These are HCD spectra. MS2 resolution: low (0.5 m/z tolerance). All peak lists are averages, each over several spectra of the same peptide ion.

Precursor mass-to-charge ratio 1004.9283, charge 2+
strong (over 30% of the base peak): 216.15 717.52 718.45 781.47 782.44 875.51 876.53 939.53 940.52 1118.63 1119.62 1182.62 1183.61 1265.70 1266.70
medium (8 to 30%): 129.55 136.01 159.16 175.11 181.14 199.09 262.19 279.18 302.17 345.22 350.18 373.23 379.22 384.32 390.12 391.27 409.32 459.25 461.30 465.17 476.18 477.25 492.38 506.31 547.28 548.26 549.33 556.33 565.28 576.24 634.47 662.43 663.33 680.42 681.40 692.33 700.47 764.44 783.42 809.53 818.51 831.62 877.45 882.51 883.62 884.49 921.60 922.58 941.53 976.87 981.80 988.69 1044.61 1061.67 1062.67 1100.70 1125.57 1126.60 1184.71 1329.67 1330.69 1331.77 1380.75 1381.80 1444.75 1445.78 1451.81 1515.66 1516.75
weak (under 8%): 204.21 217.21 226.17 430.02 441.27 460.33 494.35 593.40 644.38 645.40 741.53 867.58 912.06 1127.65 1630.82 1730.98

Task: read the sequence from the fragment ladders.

The neutral mass of the precursor (m/z 1004.9283, 2+) is 2007.842 Da.

The y series is read from the C-terminus and starts from water plus a proton (19.018):
y1 175.11: +156.09 = R
y2 262.19: +87.08 = S
y3 409.32: +147.13 = maybe F, or M(+15.99)
y4 556.33: +147.01 = F
y6 781.47: +225.14 = possibly K/Q + P
y7 882.51: +101.04 = T
y8 939.53: +57.02 = G
y9 1125.57: +186.04 = W
y10 1182.62: +57.05 = G
y11 1329.67: +147.05 = F
y12 1444.75: +115.08 = D
y13 1515.66: +70.91 = A
y14 1630.82: +115.16 = D
From the final y ion to the whole peptide (MH+): 378.03 = a gap, not read here

b ions read from the N-terminal end; the starting point is a proton (1.007):
b2 216.15: +215.14 = possibly K/Q + S, or N + T
b3 379.22: +163.07 = Y
b4 494.35: +115.13 = D
b5 565.28: +70.93 = A
b6 680.42: +115.14 = D

These steps get as far as (215.14 Da)YDADFGWGT(225.14 Da)F(147.13 Da)SR, leaving the gaps open.

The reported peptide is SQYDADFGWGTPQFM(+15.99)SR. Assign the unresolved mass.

- SQ: calculated 215.091, observed 215.14
- PQ: calculated 225.111, observed 225.14
- M(+15.99): calculated 147.035, observed 147.13
Calculated mass 2007.842 Da; observed 2007.842 Da.

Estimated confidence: 99%
Annotation: 175.11 y1; 262.19 y2; 409.32 y3; 556.33 y4; 781.47 y6; 882.51 y7; 939.53 y8; 1125.57 y9; 1182.62 y10; 1329.67 y11; 1444.75 y12; 1515.66 y13; 1630.82 y14; 216.15 b2; 379.22 b3; 494.35 b4; 565.28 b5; 680.42 b6; 764.44 y6-NH3; 199.09 b2-NH3; 476.18 b4-H2O; 477.25 b4-NH3; 547.28 b5-H2O; 548.26 b5-NH3; 867.58 b8-NH3; 136.01 imm(Y); 159.16 imm(W); 681.40 b6 isotope; 782.44 y6 isotope; 883.62 y7 isotope; 940.52 y8 isotope; 1126.60 y9 isotope; 1183.61 y10 isotope; 1330.69 y11 isotope; 1445.78 y12 isotope; 1516.75 y13 isotope